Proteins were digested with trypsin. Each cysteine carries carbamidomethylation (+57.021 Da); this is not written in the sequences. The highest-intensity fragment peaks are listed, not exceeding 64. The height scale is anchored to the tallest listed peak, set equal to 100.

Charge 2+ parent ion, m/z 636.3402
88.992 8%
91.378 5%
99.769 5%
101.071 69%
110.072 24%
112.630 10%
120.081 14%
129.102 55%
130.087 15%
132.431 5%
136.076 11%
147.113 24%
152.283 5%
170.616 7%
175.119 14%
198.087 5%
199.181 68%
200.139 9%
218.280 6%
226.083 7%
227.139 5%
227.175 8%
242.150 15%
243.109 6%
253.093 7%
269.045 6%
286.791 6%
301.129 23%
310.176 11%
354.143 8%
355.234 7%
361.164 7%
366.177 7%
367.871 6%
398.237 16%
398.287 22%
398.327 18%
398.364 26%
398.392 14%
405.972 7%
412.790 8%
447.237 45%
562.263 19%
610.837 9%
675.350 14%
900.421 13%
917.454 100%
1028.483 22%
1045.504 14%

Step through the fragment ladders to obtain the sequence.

A precursor at m/z 636.3402 with charge 2+ means a neutral mass of 1270.666 Da.

The y ladder begins at 19.018 (water plus a proton) and is read from the C-terminus:
y1 147.113: +128.095 = K
y2 310.176: +163.063 = Y
y3 447.237: +137.061 = H
y4 562.263: +115.026 = D
y5 675.350: +113.087 = L/I
y7 917.454: +242.104 = tentatively N + Q, order unknown
y8 1045.504: +128.050 = Q
Last y ion to MH+: 226.17 = maybe L/I + L/I

b series, N-terminal residue first, counted from a proton (1.007):
b2 227.175: +226.168 = maybe L/I + L/I
b3 355.234: +128.059 = Q

These steps get as far as <226.168>Q<242.104>LDHYK, leaving the gaps open. Read L as L or I.

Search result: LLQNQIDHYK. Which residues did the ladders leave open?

LL weighs 226.168, for the gap of 226.168.
NQ weighs 242.102, for the gap of 242.104.
Total: 1270.667 Da calculated, 1270.666 Da from the precursor.

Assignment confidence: very strong
Labelled peaks: 101.071: immonium Q; 110.072: immonium H; 129.102: y1-H2O; 130.087: y1-NH3; 136.076: immonium Y; 147.113: y1; 199.181: a2; 227.175: b2; 242.150: internal LQ; 243.109: internal QN; 253.093: internal DH; 301.129: internal HY; 310.176: y2; 355.234: b3; 366.177: internal IDH; 447.237: y3; 562.263: y4; 675.350: y5; 900.421: y7-NH3; 917.454: y7; 1028.483: y8-NH3; 1045.504: y8